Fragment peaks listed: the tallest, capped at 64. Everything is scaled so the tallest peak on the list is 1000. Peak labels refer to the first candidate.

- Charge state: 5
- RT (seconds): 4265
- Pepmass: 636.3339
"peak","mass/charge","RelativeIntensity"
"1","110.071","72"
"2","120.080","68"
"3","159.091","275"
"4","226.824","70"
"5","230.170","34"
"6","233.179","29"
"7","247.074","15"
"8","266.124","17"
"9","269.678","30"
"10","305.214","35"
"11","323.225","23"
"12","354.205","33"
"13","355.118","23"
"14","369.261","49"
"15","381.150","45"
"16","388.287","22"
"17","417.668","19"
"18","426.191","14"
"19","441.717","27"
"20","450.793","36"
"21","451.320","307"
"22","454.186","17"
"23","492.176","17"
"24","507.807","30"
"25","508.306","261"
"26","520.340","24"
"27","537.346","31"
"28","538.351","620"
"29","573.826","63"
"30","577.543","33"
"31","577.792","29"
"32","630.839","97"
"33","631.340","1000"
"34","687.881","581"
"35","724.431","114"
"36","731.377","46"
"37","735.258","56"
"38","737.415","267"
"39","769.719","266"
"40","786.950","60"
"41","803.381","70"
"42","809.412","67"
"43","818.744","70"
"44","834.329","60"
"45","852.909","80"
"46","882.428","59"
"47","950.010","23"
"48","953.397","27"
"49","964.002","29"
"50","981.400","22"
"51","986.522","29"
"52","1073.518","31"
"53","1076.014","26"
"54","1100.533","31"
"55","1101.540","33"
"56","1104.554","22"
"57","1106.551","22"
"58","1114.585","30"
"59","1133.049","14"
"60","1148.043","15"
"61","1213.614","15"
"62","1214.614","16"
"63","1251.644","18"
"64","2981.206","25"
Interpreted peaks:
mz,ion
451.32,y1 +K[TMTpro]
538.35,y2 +S
269.68,y2++
724.43,y3 +W
986.52,y5 +DF
1114.59,y6 +Q
1251.64,y7 +H
803.38,y10++ +C[Carbamidomethyl]GH
852.91,y11++ +V
369.26,b1++ +[TMTpro]-K[TMTpro]
450.79,b2++ +Y
508.31,b3++ +D
573.83,b4++ +M
631.34,b5++ +D
687.88,b6++ +L
737.42,b7++ +V
786.95,b8++ +V
964.00,b11++ +C[Carbamidomethyl]GH
731.38,b13+++ +HQ
769.72,b14+++ +D
818.74,b15+++ +F
520.34,y2-H2O
354.21,y3-NH3++
1073.52,y15-NH3++
247.07,DM internal
266.12,HQ internal
355.12,C[Carbamidomethyl]GH internal
381.15,HQD internal
454.19,VC[Carbamidomethyl]GH internal
492.18,C[Carbamidomethyl]GHH internal
110.07,imm. H
120.08,imm. F
159.09,imm. W
305.21,cleaved tag
Plausible peptides:
- [TMTpro]-K[TMTpro]YDMDLVVC[Carbamidomethyl]GHHQDFWSK[TMTpro] (0.99)
PTMs: a TMTpro tag on the N-terminus, a TMTpro tag on K1, carbamidomethylation on C9 and a TMTpro tag on K18
Calculated mass: 3176.6357 Da
Mass error: -0.8 ppm
Intensity explained: 83%
Bond coverage: 15 of 17
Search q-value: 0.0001
Stretches of unproven order: C9-H11

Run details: The digestion used trypsin. For these measurements the instrument was Orbitrap Fusion Lumos.